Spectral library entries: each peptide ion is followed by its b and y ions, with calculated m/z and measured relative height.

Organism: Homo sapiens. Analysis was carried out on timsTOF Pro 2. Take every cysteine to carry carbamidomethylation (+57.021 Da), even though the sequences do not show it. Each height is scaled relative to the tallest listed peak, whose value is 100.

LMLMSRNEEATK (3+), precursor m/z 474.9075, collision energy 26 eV
245.1318	20	b2
358.2159	54	b3
448.2402	37	y4
467.7331	45	y8 2+
533.2533	36	y9 2+
589.7953	100	y10 2+
655.3156	65	y11 2+
691.3257	27	y6
934.4589	29	y8

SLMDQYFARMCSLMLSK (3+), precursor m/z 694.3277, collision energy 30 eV
234.1448	29	y2
447.1908	22	b4
478.2694	23	y4
563.2825	25	y9 2+
575.2494	40	b5
598.8010	16	y10 2+
672.3353	38	y11 2+
678.3855	29	y6
738.3127	30	b6
753.8669	32	y12 2+
817.8962	26	y13 2+
875.4097	16	y14 2+
885.3811	17	b7
940.9299	100	y15 2+
956.4182	29	b8
969.4566	23	y8
997.4720	30	y16 2+
1196.5948	28	y10

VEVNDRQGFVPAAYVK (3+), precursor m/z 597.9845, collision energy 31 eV
229.1183	37	b2
324.6894	80	y6 2+
409.2445	22	y3
421.2118	30	b7 2+
442.2296	56	b4
523.2567	60	b9 2+
551.3188	51	y5
618.3484	9	y11 2+
621.3173	31	b11 2+
648.3715	76	y6
656.8359	4	b12 2+
675.8619	100	y12 2+
692.3544	46	b13 2+
713.3577	38	b6
732.8834	70	y13 2+
747.4399	19	y7
773.8860	29	b14 2+
782.4175	61	y14 2+
823.4203	40	b15 2+
841.4163	12	b7
846.9388	44	y15 2+
894.5084	45	y8
898.4377	23	b8
951.5298	38	y9
1045.5061	34	b9
1144.5746	26	b10

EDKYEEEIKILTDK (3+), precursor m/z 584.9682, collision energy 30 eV
262.1397	21	y2
359.2289	38	y6 2+
363.1874	40	y3
415.7709	34	y7 2+
476.2715	26	y4
480.2922	18	y8 2+
536.2351	27	b4
544.8135	2	y9 2+
582.7746	42	b9 2+
589.3555	48	y5
609.3348	28	y10 2+
665.2777	16	b5
690.8665	100	y11 2+
717.4505	17	y6
746.3825	25	b12 2+
754.9139	40	y12 2+
794.3203	21	b6
803.8960	31	b13 2+
812.4274	27	y13 2+
830.5346	33	y7
923.3629	12	b7
959.5771	10	y8
1036.4469	17	b8
1088.6198	8	y9

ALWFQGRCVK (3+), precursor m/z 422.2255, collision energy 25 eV
447.7343	100	y7 2+
518.2762	94	b4
540.7740	66	y8 2+
619.3345	76	y5
747.3930	42	y6
894.4614	58	y7

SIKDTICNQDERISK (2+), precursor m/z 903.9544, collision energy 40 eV
632.3726	100	y5
989.5010	80	y8
1060.5092	72	b9
1262.6157	45	y10
1478.6904	30	y12
1573.7639	54	b13

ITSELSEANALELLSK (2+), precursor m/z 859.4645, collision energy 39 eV
234.1448	37	y2
347.2289	15	y3
431.2137	54	b4
460.3130	33	y4
544.2977	36	b5
589.3555	40	y5
631.3297	63	b6
702.4396	30	y6
760.3723	100	b7
773.4767	61	y7
887.5197	55	y8
945.4524	32	b9
958.5568	60	y9
1016.4895	38	b10
1087.5994	24	y10
1129.5735	33	b11
1174.6313	43	y11
1287.7155	73	y12
1416.7581	5	y13
1503.7900	23	y14

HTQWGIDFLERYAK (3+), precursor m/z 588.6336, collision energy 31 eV
367.1725	6	b3
463.7584	68	y7 2+
537.3143	69	y4
553.2518	56	b4
610.2732	61	b5
666.3569	58	y5
699.3643	79	y11 2+
773.8755	73	b12 2+
779.4410	100	y6
809.3940	77	b13 2+
813.9174	77	y13 2+
838.3842	51	b7
926.5094	17	y7
985.4526	58	b8
1041.5364	8	y8
1211.6418	70	y10
1397.7212	44	y11

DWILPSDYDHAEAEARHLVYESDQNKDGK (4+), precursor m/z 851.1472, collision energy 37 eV
302.1135	35	b2
415.1976	100	b3
528.2817	77	b4
689.3577	83	y6
1149.0490	58	y20 2+